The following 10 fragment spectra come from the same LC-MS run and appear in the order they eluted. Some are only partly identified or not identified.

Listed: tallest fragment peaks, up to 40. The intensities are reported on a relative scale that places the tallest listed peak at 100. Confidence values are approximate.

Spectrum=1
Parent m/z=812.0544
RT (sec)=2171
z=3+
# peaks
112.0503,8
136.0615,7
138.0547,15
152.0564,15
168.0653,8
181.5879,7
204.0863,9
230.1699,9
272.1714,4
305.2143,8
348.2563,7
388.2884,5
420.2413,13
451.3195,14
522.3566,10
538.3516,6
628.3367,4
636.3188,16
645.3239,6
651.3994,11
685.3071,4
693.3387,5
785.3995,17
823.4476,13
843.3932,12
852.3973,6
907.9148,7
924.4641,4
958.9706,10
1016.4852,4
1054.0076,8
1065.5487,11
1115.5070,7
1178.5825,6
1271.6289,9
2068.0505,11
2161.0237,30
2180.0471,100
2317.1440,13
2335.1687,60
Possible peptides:
  [+304.2071]-DS[+79.9663]RPSQAAGDNQGDEAK[+304.2071]: 0.60
  [+304.2071]-DSRPS[+79.9663]QAAGDNQGDEAK[+304.2071]: 0.35
The doubt is over which residue is modified.
Protein: Thyroid hormone receptor-associated protein 3 (Thrap3, Q569Z6)
Position in protein: 186-202
Annotated peaks, assuming the first: intact tag 305.2143; b1 420.2413; y1 451.3195; y2 522.3566; b10-H3PO4^2+ 636.3188; y3 651.3994; b10^2+ 685.3071; b11-H3PO4^2+ 693.3387; y5 823.4476; b14-H3PO4^2+ 843.3932; b15-H3PO4^2+ 907.9148; y15^2+ 924.4641; y16-H3PO4^2+ 958.9706; y7 1065.5487; b10-H3PO4 1271.6289

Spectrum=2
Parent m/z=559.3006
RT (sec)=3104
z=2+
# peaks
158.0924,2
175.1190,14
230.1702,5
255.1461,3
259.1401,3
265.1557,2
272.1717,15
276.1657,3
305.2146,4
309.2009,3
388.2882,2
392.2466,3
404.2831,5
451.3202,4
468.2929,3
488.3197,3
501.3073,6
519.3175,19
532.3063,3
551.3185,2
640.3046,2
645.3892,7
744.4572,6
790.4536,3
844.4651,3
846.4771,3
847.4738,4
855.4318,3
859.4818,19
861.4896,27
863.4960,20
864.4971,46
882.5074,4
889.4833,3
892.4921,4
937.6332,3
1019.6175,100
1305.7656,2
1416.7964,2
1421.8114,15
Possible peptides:
  [+304.2071]-SAS[+79.9663]LVTR: 0.85
Calculated mass: 1116.5865 Da
Explained intensity: 13%
Annotated peaks: y1-NH3 158.0924; y1 175.1190; y2-NH3 259.1401; y2 276.1657; intact tag 305.2146; b1 392.2466; y4 488.3197; b3-H3PO4 532.3063; b4-H3PO4 645.3892; b5-H3PO4 744.4572

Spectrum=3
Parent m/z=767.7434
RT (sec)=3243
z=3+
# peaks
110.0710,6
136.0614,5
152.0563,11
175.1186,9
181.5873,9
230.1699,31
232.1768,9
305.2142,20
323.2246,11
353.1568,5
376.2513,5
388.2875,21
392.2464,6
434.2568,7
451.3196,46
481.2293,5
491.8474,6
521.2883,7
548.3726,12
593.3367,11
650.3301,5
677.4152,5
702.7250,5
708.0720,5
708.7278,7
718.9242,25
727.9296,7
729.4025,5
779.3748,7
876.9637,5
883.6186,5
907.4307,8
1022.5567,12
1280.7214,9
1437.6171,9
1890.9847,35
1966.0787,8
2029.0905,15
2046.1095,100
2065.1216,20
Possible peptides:
  [+304.2071]-SEEEQSS[+79.9663]ASVK[+304.2071]K[+304.2071]: 0.35
  [+304.2071]-SEEEQS[+79.9663]SASVK[+304.2071]K[+304.2071]: 0.30
  [+304.2071]-SEEEQSSAS[+79.9663]VK[+304.2071]K[+304.2071]: 0.30
The doubt is over which residue is modified.
Protein: Heterogeneous nuclear ribonucleoproteins C1/C2 (Hnrnpc, Q9Z204)
Position in protein: 241-252
Annotated peaks, assuming the first: intact tag 305.2142; b1 392.2464; y1 451.3196; y3^2+ 491.8474; b2 521.2883; b3 650.3301; b4 779.3748; b11-H3PO4^2+ 876.9637; y2 883.6186; b5 907.4307

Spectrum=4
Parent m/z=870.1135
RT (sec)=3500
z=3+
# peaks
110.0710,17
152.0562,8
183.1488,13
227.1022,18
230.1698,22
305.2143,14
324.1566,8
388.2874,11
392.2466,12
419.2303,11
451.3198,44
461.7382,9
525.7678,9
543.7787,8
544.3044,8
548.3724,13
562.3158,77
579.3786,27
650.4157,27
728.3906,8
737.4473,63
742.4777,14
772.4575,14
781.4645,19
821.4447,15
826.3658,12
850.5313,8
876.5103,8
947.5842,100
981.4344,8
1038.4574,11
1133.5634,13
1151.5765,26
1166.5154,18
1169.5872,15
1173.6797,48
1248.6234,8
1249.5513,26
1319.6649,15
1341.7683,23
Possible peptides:
  [+304.2071]-SST[+79.9663]PSHGQTPAPEPISAQK[+304.2071]: 0.75
  [+304.2071]-SS[+79.9663]TPSHGQTPAPEPISAQK[+304.2071]: 0.20
The doubt is over which residue is modified.
Protein: B-cell CLL/lymphoma 9 protein (Bcl9, Q9D219)
Position in protein: 153-171
Annotated peaks, assuming the first: H immonium 110.0710; internal-PE 227.1022; intact tag 305.2143; internal-PEP 324.1566; b1 392.2466; y1 451.3198; b3-H3PO4 562.3158; y2 579.3786; y3 650.4157; y4 737.4473; b5-H2O 826.3658; y5 850.5313; y6 947.5842; b6 981.4344; b7 1038.4574; b8 1166.5154; b9-H3PO4 1169.5872; y8 1173.6797; b9-H2O 1249.5513; y10 1341.7683

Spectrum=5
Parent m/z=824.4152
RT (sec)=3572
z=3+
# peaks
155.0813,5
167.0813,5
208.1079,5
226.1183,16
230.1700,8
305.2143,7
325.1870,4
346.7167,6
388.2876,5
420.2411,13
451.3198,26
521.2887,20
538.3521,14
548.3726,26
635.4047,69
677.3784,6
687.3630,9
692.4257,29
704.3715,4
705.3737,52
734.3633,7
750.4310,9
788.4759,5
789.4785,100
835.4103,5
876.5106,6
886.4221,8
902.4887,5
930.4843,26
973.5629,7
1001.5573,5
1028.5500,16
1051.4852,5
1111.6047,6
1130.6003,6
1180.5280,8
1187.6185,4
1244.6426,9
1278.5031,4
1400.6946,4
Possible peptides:
  [+304.2071]-DTPSPQVTGGSS[+79.9663]PSPGPSK[+304.2071]: 0.80
  [+304.2071]-DTPSPQVTGGS[+79.9663]SPSPGPSK[+304.2071]: 0.20
The doubt is over which residue is modified.
Protein: Microtubule-associated tumor suppressor 1 homolog (Mtus1, Q5HZI1)
Position in protein: 522-540
Annotated peaks, assuming the first: internal-PG 155.0813; internal-PQ 226.1183; intact tag 305.2143; internal-PQV 325.1870; y4^2+ 346.7167; b1 420.2411; y1 451.3198; b2 521.2887; y2 538.3521; y3 635.4047; a4 677.3784; b4-H2O 687.3630; y4 692.4257; b4 705.3737; y5 789.4785; y14^2+ 835.4103; y6 876.5106; a6 902.4887; b6 930.4843; y7 973.5629; b8 1130.6003; b9 1187.6185; b10 1244.6426; b12-H3PO4 1400.6946

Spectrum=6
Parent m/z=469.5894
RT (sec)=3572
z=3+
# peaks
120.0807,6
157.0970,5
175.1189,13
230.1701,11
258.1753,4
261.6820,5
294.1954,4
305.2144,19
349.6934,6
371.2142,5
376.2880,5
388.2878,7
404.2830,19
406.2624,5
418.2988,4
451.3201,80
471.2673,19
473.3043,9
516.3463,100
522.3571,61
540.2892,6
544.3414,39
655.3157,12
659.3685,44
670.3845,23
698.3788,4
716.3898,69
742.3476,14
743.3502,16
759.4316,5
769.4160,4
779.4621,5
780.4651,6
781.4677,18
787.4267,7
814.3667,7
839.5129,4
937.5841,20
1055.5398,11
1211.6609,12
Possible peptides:
  [+304.2071]-VS[+79.9663]ADGAAK[+304.2071]: 0.99
Calculated mass: 1405.7463 Da
Explained intensity: 51%
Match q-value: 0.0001
Protein: Non-histone chromosomal protein HMG-14 (Hmgn1, P18608)
Position in protein: 6-13
Annotated peaks: y2^2+ 261.6820; intact tag 305.2144; a1 376.2880; b1 404.2830; y1 451.3201; b2-H3PO4 473.3043; y2 522.3571; b3-H3PO4 544.3414; b4-H3PO4 659.3685; b5-H3PO4 716.3898; b6-H3PO4 787.4267; b5 814.3667

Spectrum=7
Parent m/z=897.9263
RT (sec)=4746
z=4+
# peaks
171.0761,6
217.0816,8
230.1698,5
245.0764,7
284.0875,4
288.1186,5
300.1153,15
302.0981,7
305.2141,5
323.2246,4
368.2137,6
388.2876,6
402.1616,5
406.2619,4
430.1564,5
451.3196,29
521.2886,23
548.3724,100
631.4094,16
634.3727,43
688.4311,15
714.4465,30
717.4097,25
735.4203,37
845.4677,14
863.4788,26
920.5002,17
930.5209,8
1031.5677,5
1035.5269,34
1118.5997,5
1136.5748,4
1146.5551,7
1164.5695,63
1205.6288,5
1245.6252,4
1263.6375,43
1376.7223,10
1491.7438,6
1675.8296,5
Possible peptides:
  [+304.2071]-TDLTQGDEVIDTTSEAGETSSTSETT[+79.9663]PK[+304.2071]: 0.90
Calculated mass: 3587.6748 Da
Explained intensity: 83%
Protein: E3 SUMO-protein ligase RanBP2 (Ranbp2, Q9ERU9)
Position in protein: 2317-2344
Annotated peaks: internal-DT 217.0816; internal-DE 245.0764; internal-GDE-H2O 284.0875; internal-SEA 288.1186; internal-GDE 302.0981; intact tag 305.2141; internal-TQGD 402.1616; b1 406.2619; internal-QGDE 430.1564; y1 451.3196; b2 521.2886; y2 548.3724; y3-H3PO4 631.4094; b3 634.3727; b4-H2O 717.4097; b4 735.4203; b5-H2O 845.4677; b5 863.4788; b6 920.5002; b7 1035.5269; a8 1136.5748; b8-H2O 1146.5551; b8 1164.5695; b9-H2O 1245.6252; b9 1263.6375; b10 1376.7223; b11 1491.7438; b13-H2O 1675.8296

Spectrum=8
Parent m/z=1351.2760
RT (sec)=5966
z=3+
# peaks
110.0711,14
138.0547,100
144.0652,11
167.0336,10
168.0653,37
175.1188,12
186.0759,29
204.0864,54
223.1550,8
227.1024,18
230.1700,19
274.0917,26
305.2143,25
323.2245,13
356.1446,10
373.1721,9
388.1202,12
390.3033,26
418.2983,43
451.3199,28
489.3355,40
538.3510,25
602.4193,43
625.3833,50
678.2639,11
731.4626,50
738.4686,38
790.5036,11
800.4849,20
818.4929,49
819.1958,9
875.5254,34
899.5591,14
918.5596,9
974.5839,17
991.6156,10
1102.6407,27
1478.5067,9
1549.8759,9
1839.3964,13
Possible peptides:
  [+304.2071]-IALESVGQPEEQMES[+79.9663]GNC[+57.0215]SGGDDDWTHLSSK[+304.2071]: 0.35
  [+304.2071]-IALESVGQPEEQMESGNC[+57.0215]S[+79.9663]GGDDDWTHLSSK[+304.2071]: 0.30
  [+304.2071]-IALESVGQPEEQMESGNC[+57.0215]SGGDDDWT[+79.9663]HLSSK[+304.2071]: 0.20
The doubt is over which residue is modified.
Protein: Sequestosome-1 (Sqstm1, Q64337)
Position in protein: 316-346
Annotated peaks, assuming the first: H immonium 110.0711; internal-PE 227.1024; intact tag 305.2143; internal-PEE 356.1446; internal-ESVG 373.1721; a1 390.3033; b1 418.2983; y1 451.3199; b2 489.3355; y2 538.3510; b3 602.4193; y3 625.3833; b4 731.4626; y4 738.4686; a5 790.5036; b5-H2O 800.4849; b5 818.4929; y5 875.5254; b6-H2O 899.5591; b7 974.5839; b8 1102.6407

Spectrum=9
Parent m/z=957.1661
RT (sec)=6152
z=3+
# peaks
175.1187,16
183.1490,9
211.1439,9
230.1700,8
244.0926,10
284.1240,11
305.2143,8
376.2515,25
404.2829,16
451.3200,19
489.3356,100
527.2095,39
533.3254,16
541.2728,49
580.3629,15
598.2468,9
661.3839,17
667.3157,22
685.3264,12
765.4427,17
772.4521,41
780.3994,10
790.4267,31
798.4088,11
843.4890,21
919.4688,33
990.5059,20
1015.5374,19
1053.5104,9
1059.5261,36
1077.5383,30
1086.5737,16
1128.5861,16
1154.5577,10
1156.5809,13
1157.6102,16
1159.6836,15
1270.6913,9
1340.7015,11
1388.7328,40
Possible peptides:
  [+304.2071]-AIPGEAGDAAILPSLS[+79.9663]QEGQEK[+304.2071]: 0.65
  [+304.2071]-AIPGEAGDAAILPS[+79.9663]LSQEGQEK[+304.2071]: 0.35
The doubt is over which residue is modified.
Protein: Regulator of microtubule dynamics protein 3 (Rmdn3, Q3UJU9)
Position in protein: 68-89
Annotated peaks, assuming the first: internal-IP-CO 183.1490; internal-IP 211.1439; internal-AGD 244.0926; internal-PGE 284.1240; intact tag 305.2143; b1 376.2515; y1 451.3200; b2 489.3356; internal-PGEAGD 527.2095; y2 580.3629; y4 765.4427; b5 772.4521; b6 843.4890; y14-NH3^2+ 919.4688; b8 1015.5374; b9 1086.5737; b10 1157.6102; b11 1270.6913; y10-H3PO4 1388.7328

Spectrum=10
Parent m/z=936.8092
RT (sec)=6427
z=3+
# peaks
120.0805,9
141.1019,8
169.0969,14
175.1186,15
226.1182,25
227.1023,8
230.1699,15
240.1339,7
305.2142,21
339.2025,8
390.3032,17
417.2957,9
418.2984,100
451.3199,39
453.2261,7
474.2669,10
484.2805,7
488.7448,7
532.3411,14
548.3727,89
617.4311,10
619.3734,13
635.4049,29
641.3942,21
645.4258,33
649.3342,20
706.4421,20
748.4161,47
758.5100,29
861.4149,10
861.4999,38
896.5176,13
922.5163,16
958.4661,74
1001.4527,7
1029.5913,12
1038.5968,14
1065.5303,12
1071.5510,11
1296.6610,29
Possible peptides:
  [+304.2071]-IPGS[+79.9663]PSAAASSADMTFGGLASPK[+304.2071]: 0.80
  [+304.2071]-IPGSPS[+79.9663]AAASSADMTFGGLASPK[+304.2071]: 0.10
The doubt is over which residue is modified.
Protein: E3 ubiquitin-protein ligase MYCBP2 (Mycbp2, Q7TPH6)
Position in protein: 2328-2350
Annotated peaks, assuming the first: F immonium 120.0805; intact tag 305.2142; a1 390.3032; b1 418.2984; y1 451.3199; y2 548.3727; y3 635.4049; b4-H3PO4 641.3942; y4 706.4421; b7-H3PO4 896.5176; b9-H3PO4 1038.5968; b8 1065.5303

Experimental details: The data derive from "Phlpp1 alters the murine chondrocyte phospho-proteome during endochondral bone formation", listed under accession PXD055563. Source organism: Mus musculus. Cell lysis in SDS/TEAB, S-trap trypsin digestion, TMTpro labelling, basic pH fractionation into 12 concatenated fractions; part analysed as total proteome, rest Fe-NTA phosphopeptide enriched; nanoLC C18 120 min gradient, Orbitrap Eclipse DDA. The sample: material: chondrocytes; extract: phosphopeptide enriched (Fe-NTA); fraction: 05. Digestion was done with trypsin.